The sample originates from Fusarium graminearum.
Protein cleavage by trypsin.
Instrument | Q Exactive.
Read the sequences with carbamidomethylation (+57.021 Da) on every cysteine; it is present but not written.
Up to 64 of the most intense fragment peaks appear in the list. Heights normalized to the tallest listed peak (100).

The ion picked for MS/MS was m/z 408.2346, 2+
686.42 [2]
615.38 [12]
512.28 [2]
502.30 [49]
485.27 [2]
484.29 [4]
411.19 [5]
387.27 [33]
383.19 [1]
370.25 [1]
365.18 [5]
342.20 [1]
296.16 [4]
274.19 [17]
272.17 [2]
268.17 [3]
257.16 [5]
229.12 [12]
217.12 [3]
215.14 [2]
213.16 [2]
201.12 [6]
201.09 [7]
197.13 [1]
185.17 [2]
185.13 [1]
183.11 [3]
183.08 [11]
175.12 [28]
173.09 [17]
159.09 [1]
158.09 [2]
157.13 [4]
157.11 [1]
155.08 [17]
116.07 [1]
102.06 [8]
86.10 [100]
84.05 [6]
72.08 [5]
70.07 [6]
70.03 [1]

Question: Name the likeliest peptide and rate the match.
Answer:
1. EALDLVR - 99%

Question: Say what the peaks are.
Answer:
72.08 → imm(V)
84.05 → imm(E-H2O)
86.10 → imm(L/I)
102.06 → a1
157.11 → y1-H2O
157.13 → internal AL-CO
158.09 → y1-NH3
173.09 → a2
175.12 → y1
183.08 → b2-H2O
185.13 → internal AL
185.17 → internal LV-CO
201.09 → b2
201.12 → internal LD-CO
213.16 → internal LV
229.12 → internal LD
257.16 → y2-NH3
274.19 → y2
296.16 → b3-H2O
342.20 → internal LDL
370.25 → y3-NH3
387.27 → y3
411.19 → b4-H2O
484.29 → y4-H2O
485.27 → y4-NH3
502.30 → y4
615.38 → y5
686.42 → y6

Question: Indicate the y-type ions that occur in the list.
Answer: y1, y2, y3, y4, y5 and y6.

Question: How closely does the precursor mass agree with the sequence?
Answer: Referenced to the computed m/z of 408.2347, the error is -0.3 ppm.

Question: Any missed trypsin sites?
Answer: It has none.

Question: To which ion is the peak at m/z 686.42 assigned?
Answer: Peak m/z 686.42 -> y6: the last 6 residues (ALDLVR), charge 1+.